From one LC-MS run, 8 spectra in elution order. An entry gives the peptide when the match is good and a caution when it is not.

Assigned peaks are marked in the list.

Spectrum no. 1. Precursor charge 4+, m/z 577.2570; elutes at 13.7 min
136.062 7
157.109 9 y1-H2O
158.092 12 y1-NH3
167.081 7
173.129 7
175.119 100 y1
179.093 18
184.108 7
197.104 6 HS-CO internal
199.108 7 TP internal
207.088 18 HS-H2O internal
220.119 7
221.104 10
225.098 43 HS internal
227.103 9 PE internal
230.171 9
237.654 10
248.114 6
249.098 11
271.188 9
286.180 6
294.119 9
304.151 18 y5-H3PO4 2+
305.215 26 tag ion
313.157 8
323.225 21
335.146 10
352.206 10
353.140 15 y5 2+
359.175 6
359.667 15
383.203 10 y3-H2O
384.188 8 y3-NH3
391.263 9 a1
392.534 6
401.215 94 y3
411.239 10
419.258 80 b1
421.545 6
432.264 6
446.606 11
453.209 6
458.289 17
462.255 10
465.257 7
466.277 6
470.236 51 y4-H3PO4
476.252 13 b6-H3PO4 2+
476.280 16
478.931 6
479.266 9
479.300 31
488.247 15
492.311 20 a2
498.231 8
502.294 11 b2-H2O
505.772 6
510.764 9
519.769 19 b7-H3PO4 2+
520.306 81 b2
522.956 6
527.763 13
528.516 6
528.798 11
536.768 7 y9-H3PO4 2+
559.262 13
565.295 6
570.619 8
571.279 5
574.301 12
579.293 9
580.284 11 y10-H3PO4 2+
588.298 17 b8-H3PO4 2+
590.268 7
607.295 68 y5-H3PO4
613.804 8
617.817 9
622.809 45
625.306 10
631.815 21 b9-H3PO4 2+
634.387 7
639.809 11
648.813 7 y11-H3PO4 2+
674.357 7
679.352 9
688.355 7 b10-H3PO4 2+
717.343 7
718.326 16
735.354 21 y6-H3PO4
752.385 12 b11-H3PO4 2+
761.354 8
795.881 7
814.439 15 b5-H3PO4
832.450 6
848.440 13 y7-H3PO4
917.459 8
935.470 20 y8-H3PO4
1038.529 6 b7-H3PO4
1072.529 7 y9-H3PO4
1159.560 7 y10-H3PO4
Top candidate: (+304.21)-NTPS(+79.97)QHSHSIQHS(+79.97)PER (prob. 0.95)
Modified residues: a TMTpro tag on the N-terminus, phosphorylation on S4 and phosphorylation on S13; Molecular formula: C83[13C]7H143N29[15N]2O36P2; Mass error: +1.1 ppm

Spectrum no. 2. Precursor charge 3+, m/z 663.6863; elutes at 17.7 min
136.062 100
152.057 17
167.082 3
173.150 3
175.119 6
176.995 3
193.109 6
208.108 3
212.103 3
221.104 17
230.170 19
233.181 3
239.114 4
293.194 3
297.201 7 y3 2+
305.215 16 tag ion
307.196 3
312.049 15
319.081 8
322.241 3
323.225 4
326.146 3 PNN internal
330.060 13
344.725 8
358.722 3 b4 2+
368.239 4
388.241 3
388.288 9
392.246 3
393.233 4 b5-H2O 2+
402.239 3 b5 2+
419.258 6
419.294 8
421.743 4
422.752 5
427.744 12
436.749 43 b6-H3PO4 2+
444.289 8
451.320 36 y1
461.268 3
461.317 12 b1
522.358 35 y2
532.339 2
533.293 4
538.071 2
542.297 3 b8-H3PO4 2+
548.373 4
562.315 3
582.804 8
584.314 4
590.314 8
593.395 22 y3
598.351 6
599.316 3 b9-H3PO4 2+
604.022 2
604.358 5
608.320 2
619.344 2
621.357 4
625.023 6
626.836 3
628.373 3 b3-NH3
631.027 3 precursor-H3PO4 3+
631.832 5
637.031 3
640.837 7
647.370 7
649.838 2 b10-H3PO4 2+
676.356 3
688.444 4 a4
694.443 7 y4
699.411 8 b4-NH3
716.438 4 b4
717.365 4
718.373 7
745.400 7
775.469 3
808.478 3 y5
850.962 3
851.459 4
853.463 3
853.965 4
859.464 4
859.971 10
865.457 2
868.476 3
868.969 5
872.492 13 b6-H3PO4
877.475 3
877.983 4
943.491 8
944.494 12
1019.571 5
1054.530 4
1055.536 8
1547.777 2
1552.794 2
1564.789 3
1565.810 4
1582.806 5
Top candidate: (+304.21)-RPSASS(+79.97)PNNTAAK(+304.21) (prob. 0.85); or (+304.21)-RPSAS(+79.97)SPNNTAAK(+304.21) (prob. 0.10)
Localization is not certain.
Modified residues: a TMTpro tag on the N-terminus, phosphorylation on S6 and a TMTpro tag on K13; Molecular formula: C68[13C]14H140N21[15N]4O29P; Mass error: +1.7 ppm; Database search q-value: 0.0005

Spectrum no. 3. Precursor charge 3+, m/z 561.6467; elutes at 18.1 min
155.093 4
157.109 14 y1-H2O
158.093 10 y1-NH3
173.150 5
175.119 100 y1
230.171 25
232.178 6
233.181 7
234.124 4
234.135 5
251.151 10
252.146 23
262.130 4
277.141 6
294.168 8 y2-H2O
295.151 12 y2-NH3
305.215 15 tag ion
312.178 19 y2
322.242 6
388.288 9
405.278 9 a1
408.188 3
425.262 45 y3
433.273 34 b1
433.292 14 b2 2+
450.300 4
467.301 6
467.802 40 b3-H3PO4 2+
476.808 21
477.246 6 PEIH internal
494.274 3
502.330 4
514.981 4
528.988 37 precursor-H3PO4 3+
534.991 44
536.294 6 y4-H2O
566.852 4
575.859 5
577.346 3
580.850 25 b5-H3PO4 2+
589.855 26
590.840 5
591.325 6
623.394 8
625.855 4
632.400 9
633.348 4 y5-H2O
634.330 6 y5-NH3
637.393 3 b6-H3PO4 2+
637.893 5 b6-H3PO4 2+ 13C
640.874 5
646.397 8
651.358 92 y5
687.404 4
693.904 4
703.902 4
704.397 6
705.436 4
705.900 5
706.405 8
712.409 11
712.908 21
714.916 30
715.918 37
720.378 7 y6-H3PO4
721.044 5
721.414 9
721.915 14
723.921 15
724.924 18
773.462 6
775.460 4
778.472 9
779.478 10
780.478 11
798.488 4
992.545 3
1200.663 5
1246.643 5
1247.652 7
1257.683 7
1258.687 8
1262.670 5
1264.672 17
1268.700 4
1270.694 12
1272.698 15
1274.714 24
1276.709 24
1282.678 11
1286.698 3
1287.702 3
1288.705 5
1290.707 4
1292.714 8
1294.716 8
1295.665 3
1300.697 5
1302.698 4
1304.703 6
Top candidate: (+304.21)-QK(+304.21)S(+79.97)PEIHR (prob. 0.99)
Modified residues: a TMTpro tag on the N-terminus, a TMTpro tag on K2 and phosphorylation on S3; Molecular formula: C58[13C]14H122N17[15N]4O22P; Mass error: +1.2 ppm; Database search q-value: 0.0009

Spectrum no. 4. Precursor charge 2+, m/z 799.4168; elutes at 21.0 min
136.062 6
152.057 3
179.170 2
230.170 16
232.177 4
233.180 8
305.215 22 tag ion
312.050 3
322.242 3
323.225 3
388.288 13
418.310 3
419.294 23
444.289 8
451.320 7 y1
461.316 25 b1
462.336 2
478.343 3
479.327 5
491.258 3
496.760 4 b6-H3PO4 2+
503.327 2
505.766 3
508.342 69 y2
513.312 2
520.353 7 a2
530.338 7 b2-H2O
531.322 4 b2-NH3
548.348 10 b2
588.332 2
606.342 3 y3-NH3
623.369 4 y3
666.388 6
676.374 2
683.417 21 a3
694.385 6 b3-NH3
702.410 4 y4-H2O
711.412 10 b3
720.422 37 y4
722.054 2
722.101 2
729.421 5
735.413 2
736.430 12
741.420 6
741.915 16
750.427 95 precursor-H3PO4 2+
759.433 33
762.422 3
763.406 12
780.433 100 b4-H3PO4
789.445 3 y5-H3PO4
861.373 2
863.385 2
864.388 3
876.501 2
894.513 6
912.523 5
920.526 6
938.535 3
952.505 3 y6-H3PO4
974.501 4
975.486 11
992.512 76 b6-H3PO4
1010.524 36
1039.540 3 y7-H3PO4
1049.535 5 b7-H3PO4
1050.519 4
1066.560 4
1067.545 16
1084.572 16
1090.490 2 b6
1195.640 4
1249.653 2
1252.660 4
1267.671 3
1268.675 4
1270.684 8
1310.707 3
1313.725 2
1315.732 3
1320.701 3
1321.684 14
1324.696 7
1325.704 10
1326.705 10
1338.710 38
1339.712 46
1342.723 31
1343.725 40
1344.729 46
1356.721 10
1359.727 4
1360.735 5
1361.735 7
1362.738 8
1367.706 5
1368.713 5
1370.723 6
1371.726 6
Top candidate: (+304.21)-RSYS(+79.97)PDGK(+304.21) (prob. 0.99)
Modified residues: a TMTpro tag on the N-terminus, phosphorylation on S4 and a TMTpro tag on K8; Molecular formula: C54[13C]14H111N14[15N]4O23P; Mass error: +2.0 ppm

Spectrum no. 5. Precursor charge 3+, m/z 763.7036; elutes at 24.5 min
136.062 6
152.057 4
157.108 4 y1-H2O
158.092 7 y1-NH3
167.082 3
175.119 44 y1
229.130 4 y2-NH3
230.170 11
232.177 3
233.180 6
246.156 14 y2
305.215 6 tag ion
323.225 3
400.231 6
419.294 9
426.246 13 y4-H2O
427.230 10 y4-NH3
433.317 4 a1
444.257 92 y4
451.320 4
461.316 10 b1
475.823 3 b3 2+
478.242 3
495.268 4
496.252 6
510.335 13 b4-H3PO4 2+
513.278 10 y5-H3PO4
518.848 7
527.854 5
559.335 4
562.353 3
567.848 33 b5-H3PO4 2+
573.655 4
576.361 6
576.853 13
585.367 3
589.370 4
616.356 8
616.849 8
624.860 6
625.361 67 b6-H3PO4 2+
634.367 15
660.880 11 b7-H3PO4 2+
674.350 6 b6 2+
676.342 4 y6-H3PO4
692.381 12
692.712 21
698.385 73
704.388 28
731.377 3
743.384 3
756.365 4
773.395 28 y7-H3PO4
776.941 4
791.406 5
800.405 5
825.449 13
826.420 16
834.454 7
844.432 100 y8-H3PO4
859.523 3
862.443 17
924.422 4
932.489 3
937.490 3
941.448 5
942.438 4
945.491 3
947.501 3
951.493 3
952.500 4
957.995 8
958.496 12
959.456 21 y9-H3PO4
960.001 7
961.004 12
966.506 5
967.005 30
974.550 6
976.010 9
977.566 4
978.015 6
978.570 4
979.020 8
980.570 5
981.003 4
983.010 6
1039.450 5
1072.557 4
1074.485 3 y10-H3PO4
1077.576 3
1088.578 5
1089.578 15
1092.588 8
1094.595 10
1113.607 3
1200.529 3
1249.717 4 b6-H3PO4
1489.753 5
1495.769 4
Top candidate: (+304.21)-RK(+304.21)GS(+79.97)DDAPYS(+79.97)PTAR (prob. 0.99)
Modified residues: a TMTpro tag on the N-terminus, a TMTpro tag on K2, phosphorylation on S4 and phosphorylation on S10; Molecular formula: C79[13C]14H153N23[15N]4O35P2; Mass error: +1.8 ppm

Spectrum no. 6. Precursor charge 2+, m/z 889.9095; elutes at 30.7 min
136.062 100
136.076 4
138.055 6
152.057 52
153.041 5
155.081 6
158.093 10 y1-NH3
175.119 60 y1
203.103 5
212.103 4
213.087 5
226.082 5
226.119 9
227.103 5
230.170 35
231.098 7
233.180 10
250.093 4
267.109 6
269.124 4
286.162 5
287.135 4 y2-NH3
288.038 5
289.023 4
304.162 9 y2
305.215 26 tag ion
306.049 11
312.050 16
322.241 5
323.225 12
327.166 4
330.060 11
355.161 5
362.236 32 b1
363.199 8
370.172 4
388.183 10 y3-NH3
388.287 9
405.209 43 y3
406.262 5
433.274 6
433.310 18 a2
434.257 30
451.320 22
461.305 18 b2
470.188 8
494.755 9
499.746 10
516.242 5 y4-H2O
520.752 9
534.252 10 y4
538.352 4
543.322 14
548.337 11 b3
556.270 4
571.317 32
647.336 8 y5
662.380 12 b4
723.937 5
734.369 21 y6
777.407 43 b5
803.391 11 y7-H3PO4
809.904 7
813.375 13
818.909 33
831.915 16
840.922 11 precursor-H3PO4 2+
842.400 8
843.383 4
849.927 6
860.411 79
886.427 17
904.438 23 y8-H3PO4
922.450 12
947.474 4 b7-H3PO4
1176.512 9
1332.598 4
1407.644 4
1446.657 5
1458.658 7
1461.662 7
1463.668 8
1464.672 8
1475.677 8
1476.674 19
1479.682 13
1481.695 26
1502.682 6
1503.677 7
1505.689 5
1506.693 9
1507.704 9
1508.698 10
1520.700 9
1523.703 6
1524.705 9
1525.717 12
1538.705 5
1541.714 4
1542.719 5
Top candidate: (+304.21)-GVSNDTS(+79.97)SLETER (prob. 0.95)
Modified residues: a TMTpro tag on the N-terminus and phosphorylation on S7; Molecular formula: C62[13C]7H117N18[15N]2O32P; Mass error: -0.6 ppm

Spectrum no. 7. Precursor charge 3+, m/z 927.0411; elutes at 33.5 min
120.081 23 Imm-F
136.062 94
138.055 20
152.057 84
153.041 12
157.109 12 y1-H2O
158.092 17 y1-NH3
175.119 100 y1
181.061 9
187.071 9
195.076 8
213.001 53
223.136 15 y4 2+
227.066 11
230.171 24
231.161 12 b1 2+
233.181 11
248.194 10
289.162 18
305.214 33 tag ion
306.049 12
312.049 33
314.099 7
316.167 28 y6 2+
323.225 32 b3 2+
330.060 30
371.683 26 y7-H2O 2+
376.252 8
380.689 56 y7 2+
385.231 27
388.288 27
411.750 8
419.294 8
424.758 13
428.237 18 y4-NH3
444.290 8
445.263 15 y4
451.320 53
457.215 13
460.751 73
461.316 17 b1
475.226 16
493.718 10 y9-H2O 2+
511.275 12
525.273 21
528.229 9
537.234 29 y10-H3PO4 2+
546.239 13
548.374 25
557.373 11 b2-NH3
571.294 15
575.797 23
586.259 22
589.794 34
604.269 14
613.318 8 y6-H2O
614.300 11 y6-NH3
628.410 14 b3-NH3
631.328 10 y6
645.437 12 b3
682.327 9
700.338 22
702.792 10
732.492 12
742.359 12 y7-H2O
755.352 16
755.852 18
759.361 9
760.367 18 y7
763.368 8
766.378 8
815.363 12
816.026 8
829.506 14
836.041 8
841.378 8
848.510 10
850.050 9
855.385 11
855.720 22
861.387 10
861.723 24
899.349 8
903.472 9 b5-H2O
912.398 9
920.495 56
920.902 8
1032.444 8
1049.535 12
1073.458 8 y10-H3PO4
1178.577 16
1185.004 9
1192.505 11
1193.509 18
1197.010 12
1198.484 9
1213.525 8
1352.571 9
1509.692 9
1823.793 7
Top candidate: [+304.2071]-RIAC[+58.0055]DEEFS[+79.9663]DS[+79.9663]EDEGEGGRR (prob. 0.90)

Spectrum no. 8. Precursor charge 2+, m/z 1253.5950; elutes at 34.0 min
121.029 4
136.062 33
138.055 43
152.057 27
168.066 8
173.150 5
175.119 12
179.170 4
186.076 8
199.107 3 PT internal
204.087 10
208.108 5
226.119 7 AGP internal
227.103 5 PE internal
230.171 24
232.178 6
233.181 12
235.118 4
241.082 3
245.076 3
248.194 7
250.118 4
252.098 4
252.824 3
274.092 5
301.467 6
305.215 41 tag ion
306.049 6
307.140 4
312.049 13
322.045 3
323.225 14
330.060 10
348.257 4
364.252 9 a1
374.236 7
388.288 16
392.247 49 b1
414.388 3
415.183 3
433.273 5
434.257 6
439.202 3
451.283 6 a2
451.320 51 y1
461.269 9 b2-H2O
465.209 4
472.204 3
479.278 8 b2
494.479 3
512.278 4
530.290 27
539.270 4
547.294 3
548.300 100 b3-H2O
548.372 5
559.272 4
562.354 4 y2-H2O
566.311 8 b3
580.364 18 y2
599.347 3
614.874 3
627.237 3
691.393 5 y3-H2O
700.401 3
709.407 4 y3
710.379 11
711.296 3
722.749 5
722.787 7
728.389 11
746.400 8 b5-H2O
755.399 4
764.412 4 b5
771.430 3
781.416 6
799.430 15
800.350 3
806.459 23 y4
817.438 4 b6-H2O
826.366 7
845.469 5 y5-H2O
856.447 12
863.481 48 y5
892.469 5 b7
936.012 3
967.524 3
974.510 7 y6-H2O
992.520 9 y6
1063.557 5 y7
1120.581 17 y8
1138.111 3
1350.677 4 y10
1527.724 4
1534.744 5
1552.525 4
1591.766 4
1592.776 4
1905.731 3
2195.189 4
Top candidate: (+304.21)-SSSPTAGPS(+79.97)TEGAEGPEEK(+304.21) (prob. 0.75); or (+304.21)-SSS(+79.97)PTAGPSTEGAEGPEEK(+304.21) (prob. 0.15); or (+304.21)-SSSPT(+79.97)AGPSTEGAEGPEEK(+304.21) (prob. 0.05)
Localization is not certain.

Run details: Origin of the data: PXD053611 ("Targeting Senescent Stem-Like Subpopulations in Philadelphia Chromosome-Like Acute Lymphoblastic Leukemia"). The sample derives from Mus musculus. Sample conditions: run type: fraction series; material: leukemia cells from xenograft; health: CRLF2-rearranged Ph-like B-cell acute lymphoblastic leukemia; treatment: ruxolitinib in vivo; extract: TiO2 phosphopeptide enrichment; mixed channels: ruxolitinib 0, 3, 7, 28, 56 days in two xenograft models; fraction: 9. Proteins were digested with trypsin. MS/MS on Q Exactive HF, fragmentation by HCD.